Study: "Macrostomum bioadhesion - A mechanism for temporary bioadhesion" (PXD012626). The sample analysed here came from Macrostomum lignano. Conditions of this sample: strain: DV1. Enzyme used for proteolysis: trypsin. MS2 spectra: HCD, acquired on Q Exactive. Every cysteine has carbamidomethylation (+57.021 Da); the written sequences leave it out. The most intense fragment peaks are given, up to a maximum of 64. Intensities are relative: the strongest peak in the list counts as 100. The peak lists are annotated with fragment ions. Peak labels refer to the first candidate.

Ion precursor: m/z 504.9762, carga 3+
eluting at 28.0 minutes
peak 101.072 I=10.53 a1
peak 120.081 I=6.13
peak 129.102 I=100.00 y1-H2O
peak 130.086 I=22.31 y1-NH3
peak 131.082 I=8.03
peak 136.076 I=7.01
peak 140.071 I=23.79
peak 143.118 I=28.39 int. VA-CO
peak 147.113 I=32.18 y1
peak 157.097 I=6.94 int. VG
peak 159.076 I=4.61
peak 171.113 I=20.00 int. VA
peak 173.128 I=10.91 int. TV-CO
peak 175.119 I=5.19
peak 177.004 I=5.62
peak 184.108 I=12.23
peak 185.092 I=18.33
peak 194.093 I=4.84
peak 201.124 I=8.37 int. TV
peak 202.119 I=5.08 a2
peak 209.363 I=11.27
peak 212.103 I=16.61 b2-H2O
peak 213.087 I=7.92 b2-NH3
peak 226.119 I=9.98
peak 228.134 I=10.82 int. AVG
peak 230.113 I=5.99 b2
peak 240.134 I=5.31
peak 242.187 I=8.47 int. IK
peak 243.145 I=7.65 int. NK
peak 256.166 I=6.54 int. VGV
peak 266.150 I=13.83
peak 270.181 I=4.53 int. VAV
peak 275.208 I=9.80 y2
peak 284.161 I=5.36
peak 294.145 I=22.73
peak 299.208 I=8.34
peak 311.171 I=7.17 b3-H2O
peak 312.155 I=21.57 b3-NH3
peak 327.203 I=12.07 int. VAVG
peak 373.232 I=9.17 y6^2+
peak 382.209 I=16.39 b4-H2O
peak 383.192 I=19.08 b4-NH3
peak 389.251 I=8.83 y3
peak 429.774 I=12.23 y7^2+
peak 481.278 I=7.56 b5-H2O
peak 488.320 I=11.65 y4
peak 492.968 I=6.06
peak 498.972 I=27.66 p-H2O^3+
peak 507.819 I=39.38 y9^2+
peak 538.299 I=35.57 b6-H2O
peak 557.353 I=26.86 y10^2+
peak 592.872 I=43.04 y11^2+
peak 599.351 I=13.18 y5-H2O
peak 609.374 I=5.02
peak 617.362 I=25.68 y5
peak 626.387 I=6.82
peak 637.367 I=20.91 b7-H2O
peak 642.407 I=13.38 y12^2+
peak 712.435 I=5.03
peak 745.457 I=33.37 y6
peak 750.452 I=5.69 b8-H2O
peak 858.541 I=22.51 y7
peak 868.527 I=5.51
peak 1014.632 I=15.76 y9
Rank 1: QTVAVGVIKEVNKK
Posterior probability: 99%
Lower-ranked matches: none close
PTMs: none
Theoretical neutral mass: 1511.9035 Da
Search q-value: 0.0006